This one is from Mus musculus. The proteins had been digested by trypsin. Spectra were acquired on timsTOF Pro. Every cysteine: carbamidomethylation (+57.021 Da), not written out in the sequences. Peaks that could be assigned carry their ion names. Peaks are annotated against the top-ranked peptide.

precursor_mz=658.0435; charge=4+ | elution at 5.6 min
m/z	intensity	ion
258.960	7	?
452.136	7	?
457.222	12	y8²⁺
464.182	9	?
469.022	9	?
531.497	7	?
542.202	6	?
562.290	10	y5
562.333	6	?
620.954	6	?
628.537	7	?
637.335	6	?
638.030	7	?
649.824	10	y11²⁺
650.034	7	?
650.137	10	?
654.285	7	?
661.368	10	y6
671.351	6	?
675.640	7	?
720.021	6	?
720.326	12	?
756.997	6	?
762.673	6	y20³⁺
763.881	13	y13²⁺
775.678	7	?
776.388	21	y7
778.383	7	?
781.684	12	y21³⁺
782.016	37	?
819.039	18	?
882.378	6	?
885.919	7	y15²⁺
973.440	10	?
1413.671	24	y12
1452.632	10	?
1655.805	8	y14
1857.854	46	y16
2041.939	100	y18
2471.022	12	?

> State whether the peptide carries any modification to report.
Modifications to report: none.

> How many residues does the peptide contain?
Length: 24 residues.

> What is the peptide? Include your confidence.
#1 TGQGEDPSSDELDKEQHDVTNATR, 0.99

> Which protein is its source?
E3 UFM1-protein ligase 1 (Ufl1, Q8CCJ3), residues 745 to 768.